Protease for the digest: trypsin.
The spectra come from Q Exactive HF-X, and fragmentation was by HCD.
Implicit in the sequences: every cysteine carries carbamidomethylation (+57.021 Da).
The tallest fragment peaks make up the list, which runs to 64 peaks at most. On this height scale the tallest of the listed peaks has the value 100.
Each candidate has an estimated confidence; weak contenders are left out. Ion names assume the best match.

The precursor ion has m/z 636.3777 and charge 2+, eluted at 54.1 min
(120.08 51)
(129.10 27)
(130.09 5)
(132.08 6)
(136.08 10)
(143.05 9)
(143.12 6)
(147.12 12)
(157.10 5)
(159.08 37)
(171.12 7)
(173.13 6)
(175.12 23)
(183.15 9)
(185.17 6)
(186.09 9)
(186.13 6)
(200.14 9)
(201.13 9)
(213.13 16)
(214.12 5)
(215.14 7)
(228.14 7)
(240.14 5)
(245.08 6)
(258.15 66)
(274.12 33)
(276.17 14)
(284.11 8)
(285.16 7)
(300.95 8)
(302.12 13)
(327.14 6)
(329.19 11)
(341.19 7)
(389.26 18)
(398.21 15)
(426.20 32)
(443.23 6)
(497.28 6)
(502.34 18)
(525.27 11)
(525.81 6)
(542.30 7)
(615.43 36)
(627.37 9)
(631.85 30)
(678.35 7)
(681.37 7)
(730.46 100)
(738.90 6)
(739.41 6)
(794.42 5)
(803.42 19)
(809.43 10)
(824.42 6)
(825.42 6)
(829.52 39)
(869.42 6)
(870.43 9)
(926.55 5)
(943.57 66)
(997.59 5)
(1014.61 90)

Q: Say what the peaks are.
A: 175.12 is y1; 276.17 is y2; 389.26 is y3; 502.34 is y4; 615.43 is y5; 730.46 is y6; 829.52 is y7; 943.57 is y8; 1014.61 is y9; 159.08 is b2; 258.15 is b3; 329.19 is b4; 443.23 is b5; 542.30 is b6; 926.55 is y8-17; 240.14 is b3-18; 426.20 is b5-17; 525.27 is b6-17; 627.37 is precursor-18^2; 129.10 is GV-28 internal; 143.12 is VA-28 internal; 157.10 is GV internal; 171.12 is VA internal; 186.09 is AN internal; 186.13 is NV-28 internal; 214.12 is NV internal; 215.14 is LT internal; 228.14 is GVA internal; 285.16 is VAN internal

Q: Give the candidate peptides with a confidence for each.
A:
- TGVANVDLLLTR (prob. 99%)

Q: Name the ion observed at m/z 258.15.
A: Ion b3 is the peak at m/z 258.15: the first 3 residues (TGV), charge 1+.

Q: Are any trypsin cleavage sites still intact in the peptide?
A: No.

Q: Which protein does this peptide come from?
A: Na+/H+ antiporter NhaC (nhaC, A0AAW9K9G8, Carnobacterium maltaromaticum), residues 305 to 316.

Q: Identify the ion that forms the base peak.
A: The peak at m/z 730.46 comes from y6, that is, the last 6 residues (DLLLTR), charge 1+.